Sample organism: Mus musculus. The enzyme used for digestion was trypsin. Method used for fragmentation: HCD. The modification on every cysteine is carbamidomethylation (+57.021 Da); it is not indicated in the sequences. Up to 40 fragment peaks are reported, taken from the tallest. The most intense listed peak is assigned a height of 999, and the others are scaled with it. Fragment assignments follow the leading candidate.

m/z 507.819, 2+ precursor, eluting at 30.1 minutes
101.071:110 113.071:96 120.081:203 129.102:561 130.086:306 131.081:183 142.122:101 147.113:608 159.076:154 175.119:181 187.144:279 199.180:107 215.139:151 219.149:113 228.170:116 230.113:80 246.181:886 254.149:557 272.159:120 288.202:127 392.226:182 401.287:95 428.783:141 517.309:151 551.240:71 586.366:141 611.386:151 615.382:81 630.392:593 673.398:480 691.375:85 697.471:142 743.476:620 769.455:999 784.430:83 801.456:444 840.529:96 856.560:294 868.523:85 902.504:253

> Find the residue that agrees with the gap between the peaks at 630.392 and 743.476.
Between the peaks lies a gap of 113.084, matching leucine or isoleucine (L/I), for which the residue mass is 113.084.

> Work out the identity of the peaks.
{"129.102": "y1-H2O", "130.086": "y1-NH3", "131.081": "a2", "147.113": "y1", "159.076": "b2", "187.144": "internal TL-CO", "215.139": "internal TL", "228.170": "y2-H2O", "246.181": "y2", "254.149": "b3-H2O", "272.159": "b3", "428.783": "y7++", "517.309": "y4", "630.392": "y5", "743.476": "y6", "769.455": "b7", "840.529": "a8", "856.560": "y7", "868.523": "b8"}

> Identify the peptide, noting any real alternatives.
GTLIIRDVK
ID confidence: 0.99

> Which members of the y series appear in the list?
y1, y2, y4, y5, y6 and y7.

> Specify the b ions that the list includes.
b2, b3, b7 and b8.

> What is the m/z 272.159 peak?
What appears at m/z 272.159 is b3, namely the first 3 residues (GTL), charge 1+.

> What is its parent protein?
Basement membrane-specific heparan sulfate proteoglycan core protein (Hspg2, Q05793), residues 462 to 470.